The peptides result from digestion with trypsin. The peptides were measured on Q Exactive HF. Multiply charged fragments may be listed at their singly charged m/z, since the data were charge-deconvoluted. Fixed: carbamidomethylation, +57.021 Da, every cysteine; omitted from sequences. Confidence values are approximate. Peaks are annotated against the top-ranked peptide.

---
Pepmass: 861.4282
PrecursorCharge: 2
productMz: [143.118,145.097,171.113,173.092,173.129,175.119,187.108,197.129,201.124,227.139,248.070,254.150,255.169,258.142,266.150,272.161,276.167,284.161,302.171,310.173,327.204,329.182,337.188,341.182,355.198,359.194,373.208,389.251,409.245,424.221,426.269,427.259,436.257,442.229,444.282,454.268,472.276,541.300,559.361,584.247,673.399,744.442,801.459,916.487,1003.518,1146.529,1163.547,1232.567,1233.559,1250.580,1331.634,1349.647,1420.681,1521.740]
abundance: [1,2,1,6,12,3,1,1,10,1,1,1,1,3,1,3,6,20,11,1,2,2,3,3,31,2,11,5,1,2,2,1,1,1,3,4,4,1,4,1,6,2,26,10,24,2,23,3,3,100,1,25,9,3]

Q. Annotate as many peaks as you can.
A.
y1 175.119
y2 276.167
y3 389.251
y5 559.361
y6 673.399
y7 744.442
y8 801.459
y9 916.487
y10 1003.518
y11 1163.547
y12 1250.580
y13 1349.647
y14 1420.681
y15 1521.740
b2 201.124
b3 302.171
b4 373.208
b5 472.276
y11-17 1146.529
y12-18 1232.567
y12-17 1233.559
y13-18 1331.634
b3-18 284.161
b4-18 355.198
b5-18 454.268
b6-18 541.300
a2 173.129
a5 444.282
AV-28 internal 143.118
TA-28 internal 145.097
AV internal 171.113
TA internal 173.092
VS internal 187.108
SC internal 248.070
TAV-18 internal 254.150
TAV internal 272.161
TAVS internal 359.194

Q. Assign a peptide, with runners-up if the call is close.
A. SLTAVSCSDGANGLITR
P(correct): 0.99
Competing matches: none

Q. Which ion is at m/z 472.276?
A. Peak at m/z 472.276, assigned b5: the first 5 residues (SLTAV), charge 1+.

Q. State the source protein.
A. SnodProt1 (BJF96_g8681, A0A2J8F2T3), residues 33 to 49.

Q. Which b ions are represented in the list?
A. b2, b3, b4 and b5.